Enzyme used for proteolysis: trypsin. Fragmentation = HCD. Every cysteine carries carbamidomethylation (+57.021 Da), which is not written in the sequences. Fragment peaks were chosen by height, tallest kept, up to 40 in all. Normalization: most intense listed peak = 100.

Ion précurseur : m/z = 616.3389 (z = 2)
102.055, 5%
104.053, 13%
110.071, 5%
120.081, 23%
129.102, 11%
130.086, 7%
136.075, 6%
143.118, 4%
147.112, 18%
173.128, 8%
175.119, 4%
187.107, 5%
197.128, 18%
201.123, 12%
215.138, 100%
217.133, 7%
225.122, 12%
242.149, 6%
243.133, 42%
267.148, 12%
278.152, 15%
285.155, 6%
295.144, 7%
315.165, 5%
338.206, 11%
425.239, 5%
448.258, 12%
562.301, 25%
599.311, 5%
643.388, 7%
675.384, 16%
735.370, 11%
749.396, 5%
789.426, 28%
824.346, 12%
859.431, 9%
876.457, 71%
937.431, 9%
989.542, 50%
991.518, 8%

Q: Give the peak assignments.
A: 147.11 -> y1, 278.15 -> y2, 448.26 -> y4, 562.30 -> y5, 675.38 -> y6, 789.43 -> y7, 876.46 -> y8, 989.54 -> y9, 243.13 -> b2, 129.10 -> y1-H2O, 130.09 -> y1-NH3, 859.43 -> y8-NH3, 225.12 -> b2-H2O, 338.21 -> b3-H2O, 425.24 -> b4-H2O, 102.06 -> a1, 215.14 -> a2, 173.13 -> internal LS-CO, 201.12 -> internal LS, 285.16 -> internal ING, 315.17 -> internal LSN, 104.05 -> imm(M)

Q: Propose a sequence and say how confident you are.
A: EILSNINGIMK
Confidence in the match: 99%

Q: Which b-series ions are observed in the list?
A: b2.

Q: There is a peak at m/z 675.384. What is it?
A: The identity of the m/z 675.384 peak is y6: the last 6 residues (INGIMK), charge 1+.

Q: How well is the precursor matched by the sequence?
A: From the calculated m/z, 616.3394, an error of -0.8 ppm follows.